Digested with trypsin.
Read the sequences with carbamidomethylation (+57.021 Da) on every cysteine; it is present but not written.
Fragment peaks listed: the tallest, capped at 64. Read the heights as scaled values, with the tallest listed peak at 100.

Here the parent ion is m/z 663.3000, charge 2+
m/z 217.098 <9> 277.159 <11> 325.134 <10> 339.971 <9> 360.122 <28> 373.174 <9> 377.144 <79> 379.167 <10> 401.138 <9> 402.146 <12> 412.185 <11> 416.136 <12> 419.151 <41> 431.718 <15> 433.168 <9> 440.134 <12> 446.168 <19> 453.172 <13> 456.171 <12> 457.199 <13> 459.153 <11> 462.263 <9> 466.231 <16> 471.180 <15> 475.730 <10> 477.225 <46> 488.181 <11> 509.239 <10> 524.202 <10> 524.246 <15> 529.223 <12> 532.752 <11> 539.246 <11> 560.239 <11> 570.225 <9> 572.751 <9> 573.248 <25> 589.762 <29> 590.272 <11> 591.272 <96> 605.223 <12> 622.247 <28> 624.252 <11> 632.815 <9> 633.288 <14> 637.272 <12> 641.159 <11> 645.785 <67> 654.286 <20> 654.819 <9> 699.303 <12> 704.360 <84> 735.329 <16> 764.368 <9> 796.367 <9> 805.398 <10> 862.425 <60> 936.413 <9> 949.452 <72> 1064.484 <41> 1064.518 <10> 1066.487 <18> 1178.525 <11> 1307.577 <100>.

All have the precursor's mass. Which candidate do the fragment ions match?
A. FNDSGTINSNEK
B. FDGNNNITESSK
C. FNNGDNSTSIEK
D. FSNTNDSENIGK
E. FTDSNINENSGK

Answer: A

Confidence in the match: 99%
Peak identities: 360.122 b3-NH3 | 373.174 y3-NH3 | 377.144 b3 | 431.718 y8 2+ | 446.168 b4-H2O | 466.231 y9-H2O 2+ | 477.225 y4 | 532.752 y10 2+ | 589.762 y11 2+ | 591.272 y5 | 605.223 b6-NH3 | 622.247 b6 | 654.286 parent-H2O 2+ | 704.360 y6 | 735.329 b7 | 805.398 y7 | 862.425 y8 | 936.413 b9 | 949.452 y9 | 1064.484 y10 | 1178.525 y11